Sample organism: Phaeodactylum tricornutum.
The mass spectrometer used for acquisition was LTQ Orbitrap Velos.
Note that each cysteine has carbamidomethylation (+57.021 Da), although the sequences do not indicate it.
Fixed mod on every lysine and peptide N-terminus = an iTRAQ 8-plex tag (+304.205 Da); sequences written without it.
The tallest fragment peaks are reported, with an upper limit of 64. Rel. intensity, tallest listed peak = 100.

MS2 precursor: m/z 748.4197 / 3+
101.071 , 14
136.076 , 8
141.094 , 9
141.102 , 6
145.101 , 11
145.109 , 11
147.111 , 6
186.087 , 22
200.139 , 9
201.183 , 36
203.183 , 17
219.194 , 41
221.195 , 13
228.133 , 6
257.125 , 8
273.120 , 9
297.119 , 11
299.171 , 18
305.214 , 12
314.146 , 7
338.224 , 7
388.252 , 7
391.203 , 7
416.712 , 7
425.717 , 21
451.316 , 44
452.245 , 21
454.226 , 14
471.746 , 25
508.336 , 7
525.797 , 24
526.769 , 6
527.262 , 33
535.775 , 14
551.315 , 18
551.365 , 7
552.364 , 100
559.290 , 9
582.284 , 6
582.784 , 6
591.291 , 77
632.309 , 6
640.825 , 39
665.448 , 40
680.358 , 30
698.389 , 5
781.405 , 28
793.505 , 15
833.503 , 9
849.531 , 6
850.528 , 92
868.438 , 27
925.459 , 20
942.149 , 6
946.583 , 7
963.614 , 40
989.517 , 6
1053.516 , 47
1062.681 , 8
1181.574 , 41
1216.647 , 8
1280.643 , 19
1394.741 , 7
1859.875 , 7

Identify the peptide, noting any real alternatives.
M(ox)VETSGQQVLGQITK (confidence 99%)

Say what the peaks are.
552.364	y2
850.528	y5
1053.516	b7
451.316	y1
1181.574	b8
963.614	y6
665.448	y3
680.358	b3
781.405	b4
868.438	b5
186.087	internal GQ
452.245	b1
925.459	b6
1280.643	b9
551.315	b2
299.171	internal LGQ
793.505	y4
101.071	imm(Q)
305.214	intact tag
273.120	internal SGQ
200.139	internal QV-CO
833.503	y5-NH3
257.125	internal QQ
1062.681	y7
1216.647	b9-CH4SO
314.146	internal GQQ
388.252	y4-H2O^2
946.583	y6-NH3
989.517	b7-CH4SO
228.133	internal QV

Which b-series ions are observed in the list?
b1, b2, b3, b4, b5, b6, b7, b8 and b9.